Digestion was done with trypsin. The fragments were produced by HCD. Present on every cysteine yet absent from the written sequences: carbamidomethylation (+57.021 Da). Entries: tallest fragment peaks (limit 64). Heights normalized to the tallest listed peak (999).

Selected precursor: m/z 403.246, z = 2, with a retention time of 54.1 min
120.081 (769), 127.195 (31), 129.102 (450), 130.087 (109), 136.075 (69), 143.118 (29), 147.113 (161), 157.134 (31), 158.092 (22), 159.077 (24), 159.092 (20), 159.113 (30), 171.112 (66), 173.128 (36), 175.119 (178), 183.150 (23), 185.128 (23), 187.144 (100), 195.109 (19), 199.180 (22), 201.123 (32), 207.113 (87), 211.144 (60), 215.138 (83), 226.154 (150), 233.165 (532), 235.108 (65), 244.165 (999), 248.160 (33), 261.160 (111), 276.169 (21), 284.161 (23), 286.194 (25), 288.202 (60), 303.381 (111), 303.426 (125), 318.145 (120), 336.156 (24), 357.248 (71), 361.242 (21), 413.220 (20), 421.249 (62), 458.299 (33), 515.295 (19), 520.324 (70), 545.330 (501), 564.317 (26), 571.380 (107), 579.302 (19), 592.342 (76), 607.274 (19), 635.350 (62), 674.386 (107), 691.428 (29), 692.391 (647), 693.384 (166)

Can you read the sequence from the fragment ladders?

A precursor at m/z 403.246 with charge 2+ means a neutral mass of 804.477 Da.

The y series goes from the C-terminus, and its starting value is water plus a proton (19.018):
y1 147.113: +128.095 = K
y2 244.165: +97.052 = P
y3 357.248: +113.083 = L/I
y4 458.299: +101.051 = T
y5 545.330: +87.031 = S
y6 692.391: +147.061 = F
Delta (MH+ - last y): 113.09 = L/I

Sequence matched: IFSTLPK (theoretical mass 804.475 Da). The masses do not tell L from I, so that choice is not read from the ladders.

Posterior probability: 0.99
Fragment ions:
120.081	imm(F)
129.102	y1-H2O
130.087	y1-NH3
147.113	y1
183.150	int(LP-CO)
187.144	int(TL-CO)
207.113	int(FS-CO)
211.144	int(LP)
215.138	int(TL)
226.154	y2-H2O
233.165	a2
235.108	int(FS)
244.165	y2
261.160	b2
318.145	int(FST-H2O)
336.156	int(FST)
357.248	y3
458.299	y4
545.330	y5
674.386	y6-H2O
692.391	y6